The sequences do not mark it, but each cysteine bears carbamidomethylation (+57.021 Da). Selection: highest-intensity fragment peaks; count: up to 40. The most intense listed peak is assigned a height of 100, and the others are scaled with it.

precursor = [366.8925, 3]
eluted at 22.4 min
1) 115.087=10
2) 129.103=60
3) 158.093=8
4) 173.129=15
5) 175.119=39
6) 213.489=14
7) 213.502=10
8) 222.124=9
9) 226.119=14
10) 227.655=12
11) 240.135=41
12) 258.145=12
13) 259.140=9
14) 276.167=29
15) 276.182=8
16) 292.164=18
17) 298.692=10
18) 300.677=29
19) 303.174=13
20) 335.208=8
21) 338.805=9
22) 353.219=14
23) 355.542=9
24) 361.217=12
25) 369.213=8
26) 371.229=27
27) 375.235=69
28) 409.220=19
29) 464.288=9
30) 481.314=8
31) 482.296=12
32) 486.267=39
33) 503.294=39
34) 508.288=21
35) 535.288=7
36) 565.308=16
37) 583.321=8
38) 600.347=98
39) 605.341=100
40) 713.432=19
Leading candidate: KEKLPQVTR, probability 0.99
Modified residues: none
Molecular formula: C48H87N15O14
Calculated mass: 1097.6557 Da
Intensity explained: 62%
Bond coverage: 7 of 8
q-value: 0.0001
Measured neutral mass: 1097.656 Da
Order not shown by the fragments: K1-E2
Identified fragments:
y1	175.12
y2	276.17
y3	375.24
y4	503.29
y5	600.35
y5^2	300.68
y6	713.43
b2	258.15
b5^2	298.69
y1-17	158.09
y2-17	259.14
y4-17	486.27
y5-17	583.32
y5-17^2	292.16
b2-18	240.14
b3-17	369.21
b4-18	481.31
b4-17	482.30
p-17^3	361.22
internal-PQ	226.12
internal-EKL-18	353.22
internal-EKL	371.23

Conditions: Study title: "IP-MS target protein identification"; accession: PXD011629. The sample: material: SDS-PAGE gel band of immunoprecipitate; treatment: immunoprecipitation with monoclonal antibody; extract: antibody pull-down, in-gel digest. Proteins were cut into peptides with trypsin. Peptide fragmentation: HCD.